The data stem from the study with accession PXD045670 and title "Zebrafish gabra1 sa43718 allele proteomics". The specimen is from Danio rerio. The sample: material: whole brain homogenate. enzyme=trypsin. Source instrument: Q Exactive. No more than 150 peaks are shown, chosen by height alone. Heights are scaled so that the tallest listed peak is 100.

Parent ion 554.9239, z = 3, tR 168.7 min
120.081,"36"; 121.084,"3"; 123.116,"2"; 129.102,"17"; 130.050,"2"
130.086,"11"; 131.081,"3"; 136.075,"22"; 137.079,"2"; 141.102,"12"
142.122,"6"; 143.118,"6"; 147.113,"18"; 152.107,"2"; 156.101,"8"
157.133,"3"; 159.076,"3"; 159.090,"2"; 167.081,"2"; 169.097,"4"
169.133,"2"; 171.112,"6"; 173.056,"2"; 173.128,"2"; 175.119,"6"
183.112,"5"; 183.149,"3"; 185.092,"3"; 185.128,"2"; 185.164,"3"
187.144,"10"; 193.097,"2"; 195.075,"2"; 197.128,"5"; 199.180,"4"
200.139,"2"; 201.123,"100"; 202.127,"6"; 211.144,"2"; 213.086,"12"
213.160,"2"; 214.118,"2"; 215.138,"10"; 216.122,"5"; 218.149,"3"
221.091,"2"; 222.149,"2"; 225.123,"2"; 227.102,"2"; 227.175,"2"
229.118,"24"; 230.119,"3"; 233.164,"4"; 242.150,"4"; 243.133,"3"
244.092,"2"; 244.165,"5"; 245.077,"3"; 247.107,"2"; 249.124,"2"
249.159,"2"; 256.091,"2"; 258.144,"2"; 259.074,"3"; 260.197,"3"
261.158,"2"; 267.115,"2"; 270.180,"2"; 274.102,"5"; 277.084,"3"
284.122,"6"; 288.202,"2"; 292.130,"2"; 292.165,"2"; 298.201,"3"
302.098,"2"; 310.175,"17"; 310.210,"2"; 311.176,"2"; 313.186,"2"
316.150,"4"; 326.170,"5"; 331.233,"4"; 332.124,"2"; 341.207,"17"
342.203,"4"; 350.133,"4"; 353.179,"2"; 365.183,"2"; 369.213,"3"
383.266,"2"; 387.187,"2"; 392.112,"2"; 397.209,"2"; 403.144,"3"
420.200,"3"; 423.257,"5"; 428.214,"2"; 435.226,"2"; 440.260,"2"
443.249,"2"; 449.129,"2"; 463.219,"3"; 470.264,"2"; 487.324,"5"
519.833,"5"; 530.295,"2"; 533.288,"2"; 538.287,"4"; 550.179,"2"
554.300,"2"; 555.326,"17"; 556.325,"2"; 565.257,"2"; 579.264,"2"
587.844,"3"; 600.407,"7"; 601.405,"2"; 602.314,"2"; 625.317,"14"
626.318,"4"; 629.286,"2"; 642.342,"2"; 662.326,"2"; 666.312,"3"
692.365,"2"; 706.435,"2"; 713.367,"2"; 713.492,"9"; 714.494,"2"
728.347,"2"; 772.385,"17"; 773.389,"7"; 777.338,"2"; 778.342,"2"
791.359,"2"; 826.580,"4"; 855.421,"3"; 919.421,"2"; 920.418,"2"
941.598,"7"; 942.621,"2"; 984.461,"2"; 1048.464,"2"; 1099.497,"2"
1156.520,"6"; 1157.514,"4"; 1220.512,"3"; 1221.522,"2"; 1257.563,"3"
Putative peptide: DIITGDEM[Oxidation]FSDIYK, probability 99%
Modified residues: oxidation on M8
Calculated mass: 1661.7495 Da
Precursor mass error: +0.2 ppm
Cleavages seen: 11 of 13
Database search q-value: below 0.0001
Protein: Translationally-controlled tumor protein homolog (tpt1, Q9DGK4)
Protein's organism: Danio rerio
Explained peaks:
201.123: a2
120.081: immonium F
229.118: b2
136.075: immonium Y
147.113: y1
129.102: y1-18
310.175: y2
772.385: y6
625.317: y5
130.086: y1-17
187.144: internal IT-28
215.138: internal IT
773.389: y6 13C
202.127: a2 13C
1156.520: y10-64
274.102: internal TGD
197.128: internal IT-18
423.257: y3
538.287: y4
626.318: y5 13C
199.180: internal II-28
342.203: b3
1157.514: y10-64 13C
350.133: internal FSD
316.150: internal SDI
121.084: immonium F 13C
159.076: internal TG
277.084: internal EM[Oxidation]
1220.512: y10
855.421: y7-64
259.074: internal EM[Oxidation]-18
1257.563: y11-64
245.077: internal DE
463.219: internal FSDI
230.119: b2 13C
131.081: internal TG-28
403.144: internal TGDE
1048.464: y8
311.176: y2 13C
392.112: internal DEM[Oxidation]
227.175: internal II
984.461: y8-64
919.421: y7
1221.522: y10 13C
256.091: internal TGD-18
137.079: immonium Y 13C
332.124: internal FSD-18
920.418: y7 13C
387.187: internal ITGD
443.249: b4
173.056: internal GD
1099.497: y9-64
292.165: y2-18
302.098: internal GDE